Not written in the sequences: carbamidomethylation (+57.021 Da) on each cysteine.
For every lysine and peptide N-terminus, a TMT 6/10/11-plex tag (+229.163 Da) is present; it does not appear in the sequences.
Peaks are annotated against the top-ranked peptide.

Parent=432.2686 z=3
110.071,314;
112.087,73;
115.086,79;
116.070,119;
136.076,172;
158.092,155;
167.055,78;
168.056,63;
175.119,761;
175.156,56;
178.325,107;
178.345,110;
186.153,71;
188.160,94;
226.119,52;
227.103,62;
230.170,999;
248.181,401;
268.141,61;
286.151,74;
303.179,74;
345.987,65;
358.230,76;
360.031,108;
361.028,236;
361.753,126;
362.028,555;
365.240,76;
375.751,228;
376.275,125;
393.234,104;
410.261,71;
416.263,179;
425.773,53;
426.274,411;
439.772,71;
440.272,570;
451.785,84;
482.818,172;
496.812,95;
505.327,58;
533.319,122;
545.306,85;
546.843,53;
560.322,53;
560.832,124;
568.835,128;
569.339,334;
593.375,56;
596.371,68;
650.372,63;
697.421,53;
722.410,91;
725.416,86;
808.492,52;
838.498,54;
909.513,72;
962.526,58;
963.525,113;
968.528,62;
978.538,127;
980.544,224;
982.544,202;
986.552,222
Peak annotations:
112.087  imm. R-NH3
136.076  imm. Y
158.092  y1-NH3
175.119  y1
230.170  cleaved tag
286.151  y3-NH3
303.179  y3
365.240  a1
393.234  b1
416.263  y4
440.272  b3 2+
451.785  y6 2+
496.812  b4 2+
Proposed sequence: YEKLAGR
Posterior probability: 75%
Precursor neutral mass: 1293.784 Da

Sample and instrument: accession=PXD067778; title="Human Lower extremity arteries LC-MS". Source organism: Homo sapiens. Proteins were cut into peptides with trypsin. MS/MS on TripleTOF 5600, fragmentation by HCD.